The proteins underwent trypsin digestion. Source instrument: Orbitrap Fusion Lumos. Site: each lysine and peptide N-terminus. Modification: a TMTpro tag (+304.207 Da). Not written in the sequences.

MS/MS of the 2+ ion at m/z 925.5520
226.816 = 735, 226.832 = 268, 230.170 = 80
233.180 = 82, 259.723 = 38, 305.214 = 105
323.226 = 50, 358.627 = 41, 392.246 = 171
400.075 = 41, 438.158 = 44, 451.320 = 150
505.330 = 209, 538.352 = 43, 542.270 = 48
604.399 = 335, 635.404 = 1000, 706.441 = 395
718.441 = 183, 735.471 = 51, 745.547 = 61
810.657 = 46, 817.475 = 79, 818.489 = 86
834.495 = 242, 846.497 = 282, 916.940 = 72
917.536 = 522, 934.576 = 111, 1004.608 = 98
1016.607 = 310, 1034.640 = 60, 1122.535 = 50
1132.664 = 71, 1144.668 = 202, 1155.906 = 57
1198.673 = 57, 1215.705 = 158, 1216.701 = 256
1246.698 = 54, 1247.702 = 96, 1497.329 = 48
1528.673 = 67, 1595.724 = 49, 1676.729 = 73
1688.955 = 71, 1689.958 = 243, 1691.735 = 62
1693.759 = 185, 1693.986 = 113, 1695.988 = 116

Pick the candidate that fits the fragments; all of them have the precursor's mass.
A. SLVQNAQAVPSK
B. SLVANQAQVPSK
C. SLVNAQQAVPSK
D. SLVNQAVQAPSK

D
Matched b and y ions per candidate: 11 for A, 9 for B, 11 for C and 17 for D.

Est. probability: 99%
Explained peaks: tag ion = 305.21; b_1 = 392.25; y_1 = 451.32; b_2 = 505.33; y_2 = 538.35; b_3 = 604.40; y_3 = 635.40; y_4 = 706.44; b_4 = 718.44; y_5-NH3 = 817.48; y_5 = 834.50; b_5 = 846.50; b_6 = 917.54; y_7 = 1004.61; b_7 = 1016.61; y_8 = 1132.66; b_8 = 1144.67; b_9-NH3 = 1198.67; b_9 = 1215.71; y_9 = 1246.70